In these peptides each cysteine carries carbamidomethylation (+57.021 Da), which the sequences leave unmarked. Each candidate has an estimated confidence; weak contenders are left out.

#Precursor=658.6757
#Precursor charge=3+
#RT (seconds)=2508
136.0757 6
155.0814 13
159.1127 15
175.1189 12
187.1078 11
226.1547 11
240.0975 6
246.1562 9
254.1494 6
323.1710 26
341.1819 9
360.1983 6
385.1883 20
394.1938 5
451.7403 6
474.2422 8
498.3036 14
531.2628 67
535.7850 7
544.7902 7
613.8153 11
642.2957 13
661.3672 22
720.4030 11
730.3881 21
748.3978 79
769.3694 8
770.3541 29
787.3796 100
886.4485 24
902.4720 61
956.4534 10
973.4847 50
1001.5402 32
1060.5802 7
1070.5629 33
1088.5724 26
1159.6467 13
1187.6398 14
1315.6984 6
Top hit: RVLEYSPGVSVQQGNNAR
Probability correct: 99%
Modifications: none
Molecular formula: C83H136N28O28
Theoretical neutral mass: 1973.0079 Da
Explained intensity: 92%
Cleavages seen: 13 of 17
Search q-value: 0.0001
Protein match: TonB-dependent receptor (F7D13_10790, A0ABX6EMH0)
Assigned peaks: 175.1189 [y1]; 246.1562 [y2]; 360.1983 [y3]; 474.2422 [y4]; 531.2628 [y5]; 787.3796 [y7]; 394.1938 [y7++]; 886.4485 [y8]; 973.4847 [y9]; 613.8153 [y12++]; 498.3036 [b4]; 661.3672 [b5]; 748.3978 [b6]; 902.4720 [b8]; 451.7403 [b8++]; 1001.5402 [b9]; 1088.5724 [b10]; 544.7902 [b10++]; 1187.6398 [b11]; 1315.6984 [b12]; 642.2957 [y6-NH3]; 770.3541 [y7-NH3]; 956.4534 [y9-NH3]; 730.3881 [b6-H2O]; 1070.5629 [b10-H2O]; 535.7850 [b10-H2O++]; 720.4030 [a6]; 1060.5802 [a10]; 1159.6467 [a11]; 155.0814 [int. PG]; 159.1127 [int. VS-CO]; 187.1078 [int. VS]; 254.1494 [int. PGV]; 341.1819 [int. SPGV]; 136.0757 [Y immonium]

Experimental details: Source species: Methylocystis hydrogenophila. Recorded for this sample: strain: SC2; material: cells. The proteins had been digested by trypsin. Measured on Q Exactive.